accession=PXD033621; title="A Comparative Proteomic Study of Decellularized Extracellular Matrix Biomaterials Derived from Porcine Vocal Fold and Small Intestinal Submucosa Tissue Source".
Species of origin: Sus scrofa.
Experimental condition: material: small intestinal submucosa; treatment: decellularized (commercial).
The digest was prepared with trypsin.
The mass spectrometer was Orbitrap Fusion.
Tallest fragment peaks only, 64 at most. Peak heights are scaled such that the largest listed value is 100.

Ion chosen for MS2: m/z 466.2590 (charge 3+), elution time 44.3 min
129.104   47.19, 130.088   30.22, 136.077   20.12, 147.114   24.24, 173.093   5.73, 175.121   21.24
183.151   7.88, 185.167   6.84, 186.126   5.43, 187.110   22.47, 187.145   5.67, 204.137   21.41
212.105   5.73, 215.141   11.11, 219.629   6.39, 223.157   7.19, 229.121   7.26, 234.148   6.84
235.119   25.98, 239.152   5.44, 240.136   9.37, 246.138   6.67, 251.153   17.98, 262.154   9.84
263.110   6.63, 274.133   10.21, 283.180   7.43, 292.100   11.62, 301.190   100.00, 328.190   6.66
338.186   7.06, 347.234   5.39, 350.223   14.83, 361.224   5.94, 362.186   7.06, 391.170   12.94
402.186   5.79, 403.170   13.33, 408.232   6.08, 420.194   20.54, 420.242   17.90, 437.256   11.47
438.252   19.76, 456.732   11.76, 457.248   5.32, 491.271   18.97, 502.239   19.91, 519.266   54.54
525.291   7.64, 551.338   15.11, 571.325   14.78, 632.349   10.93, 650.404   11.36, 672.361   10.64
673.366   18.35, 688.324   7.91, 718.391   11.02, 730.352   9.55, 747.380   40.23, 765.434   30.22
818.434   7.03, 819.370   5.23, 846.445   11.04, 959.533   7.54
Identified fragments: 147.114: y(1) +K, 204.137: y(2) +G, 301.190: y(3) +P, 438.252: y(4) +H, 219.629: y(4)^2, 551.338: y(5) +L, 650.404: y(6) +V, 765.434: y(7) +D, 420.194: b(3) +KQM[+31.9898], 519.266: b(4) +V, 632.349: b(5) +I, 747.380: b(6) +D, 846.445: b(7) +V, 959.533: b(8) +L, 129.104: y(1)-18, 130.088: y(1)-17, 186.126: y(2)-18, 187.110: y(2)-17, 283.180: y(3)-18, 420.242: y(4)-18, 239.152: b(2)-18, 240.136: b(2)-17, 402.186: b(3)-18, 403.170: b(3)-17, 502.239: b(4)-17, 730.352: b(6)-17, 491.271: a(4), 223.157: internal LH-28, 229.121: internal ID, 235.119: internal HP, 251.153: internal LH, 263.110: internal M[+31.9898]V, 292.100: internal QM[+31.9898], 328.190: internal VID, 350.223: internal VLH, 391.170: internal QM[+31.9898]V
Call: KQM[+31.9898]VIDVLHPGK (prob. 0.90)
Modifications: dioxidation on M3
Formula: C61H105N17O18S
Cleavages seen: 9 of 11
Measured neutral mass: 1395.755 Da
Order not fixed by the main ion series: K1-M3